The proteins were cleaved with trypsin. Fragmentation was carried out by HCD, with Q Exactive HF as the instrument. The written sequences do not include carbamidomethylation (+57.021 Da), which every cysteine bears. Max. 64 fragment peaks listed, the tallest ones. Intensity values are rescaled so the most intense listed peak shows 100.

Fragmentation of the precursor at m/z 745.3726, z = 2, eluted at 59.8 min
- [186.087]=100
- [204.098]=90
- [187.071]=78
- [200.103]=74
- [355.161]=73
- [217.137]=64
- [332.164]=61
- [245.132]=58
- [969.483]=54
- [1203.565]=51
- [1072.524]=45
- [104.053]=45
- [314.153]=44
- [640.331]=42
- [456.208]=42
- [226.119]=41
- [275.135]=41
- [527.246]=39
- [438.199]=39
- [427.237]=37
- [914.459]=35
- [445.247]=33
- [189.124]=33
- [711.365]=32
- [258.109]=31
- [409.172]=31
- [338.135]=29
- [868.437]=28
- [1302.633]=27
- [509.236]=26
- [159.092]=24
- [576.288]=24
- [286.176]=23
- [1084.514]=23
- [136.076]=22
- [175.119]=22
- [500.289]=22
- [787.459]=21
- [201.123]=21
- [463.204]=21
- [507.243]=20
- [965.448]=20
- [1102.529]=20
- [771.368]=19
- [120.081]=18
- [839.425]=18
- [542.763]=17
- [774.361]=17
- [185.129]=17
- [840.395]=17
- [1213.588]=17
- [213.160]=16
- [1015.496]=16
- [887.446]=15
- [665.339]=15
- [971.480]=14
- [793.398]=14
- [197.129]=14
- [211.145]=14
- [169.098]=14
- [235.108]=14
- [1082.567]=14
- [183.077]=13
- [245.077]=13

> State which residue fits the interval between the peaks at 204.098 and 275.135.
Difference 71.037, in line with alanine (A) (residue mass 71.037).

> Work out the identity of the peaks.
104.053 -> Imm-M; 186.087 -> y2-H2O+; 187.071 -> y2-NH3+; 204.098 -> y2+; 217.137 -> a2+; 245.132 -> b2+; 258.109 -> y3-NH3+; 275.135 -> y3+; 286.176 -> internal-TAL; 314.153 -> b3-H2O+; 332.164 -> b3+; 355.161 -> internal-PQE; 427.237 -> b4-H2O+; 445.247 -> b4+; 456.208 -> internal-PQET; 527.246 -> internal-PQETA; 576.288 -> b5+; 640.331 -> internal-PQETAL; 914.459 -> y9+; 1084.514 -> b10-H2O+; 1102.529 -> b10+

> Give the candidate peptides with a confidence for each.
MLSLMPQETALAQG (near certain, 99%)

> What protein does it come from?
Succinate--CoA ligase (sucC, P72927), residues 388 to 401.